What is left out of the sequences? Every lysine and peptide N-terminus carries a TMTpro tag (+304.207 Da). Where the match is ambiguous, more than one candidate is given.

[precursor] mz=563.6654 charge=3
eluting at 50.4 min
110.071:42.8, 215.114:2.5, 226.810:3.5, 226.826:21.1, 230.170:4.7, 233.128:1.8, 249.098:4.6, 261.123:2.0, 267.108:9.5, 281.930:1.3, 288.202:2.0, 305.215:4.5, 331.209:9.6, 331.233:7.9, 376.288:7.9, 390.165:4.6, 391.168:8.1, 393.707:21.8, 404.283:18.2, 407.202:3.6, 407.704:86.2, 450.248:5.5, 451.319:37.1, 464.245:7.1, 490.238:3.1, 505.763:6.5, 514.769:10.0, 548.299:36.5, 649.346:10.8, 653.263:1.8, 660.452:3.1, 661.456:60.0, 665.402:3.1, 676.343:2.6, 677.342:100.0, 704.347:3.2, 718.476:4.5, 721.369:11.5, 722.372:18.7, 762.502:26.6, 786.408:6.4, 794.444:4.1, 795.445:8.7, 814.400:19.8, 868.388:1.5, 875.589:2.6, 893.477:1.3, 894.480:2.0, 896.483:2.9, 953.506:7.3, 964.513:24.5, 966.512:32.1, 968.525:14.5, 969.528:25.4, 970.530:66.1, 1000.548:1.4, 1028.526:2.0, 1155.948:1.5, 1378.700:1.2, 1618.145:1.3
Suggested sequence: AGDEHITPIK
Estimated probability: 0.99
Monoisotopic mass: 1687.9754 Da | Explained intensity: 57% | Bond coverage: 6 of 9 | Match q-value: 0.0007 | Species: Bdellovibrio bacteriovorus | Measured neutral mass: 1687.974 Da | Order not shown by the fragments: A1-D3, P8-I9
Peak annotations: imm. H = 110.071; int(EH-H2O) = 249.098; int(EH) = 267.108; tag ion = 305.215; y3²⁺ = 331.233; b5²⁺ = 407.704; y1 = 451.319; b6²⁺ = 464.245; b7-H2O²⁺ = 505.763; b7²⁺ = 514.769; b3 = 548.299; a4 = 649.346; y3 = 661.456; b4 = 677.342; y4 = 762.502; a5 = 786.408; b5 = 814.400; y5 = 875.589; b7 = 1028.526

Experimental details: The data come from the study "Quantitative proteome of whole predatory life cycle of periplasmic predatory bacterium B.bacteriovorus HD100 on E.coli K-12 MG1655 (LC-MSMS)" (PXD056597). The biological source of the sample is Bdellovibrio bacteriovorus HD100. Sample conditions: strain: HD100 and K-12 MG1655; material: cell pellet; genotype: wild type; medium: Ca/HEPES buffer. The enzyme used for digestion was trypsin. The measurements were made on Orbitrap Fusion Lumos.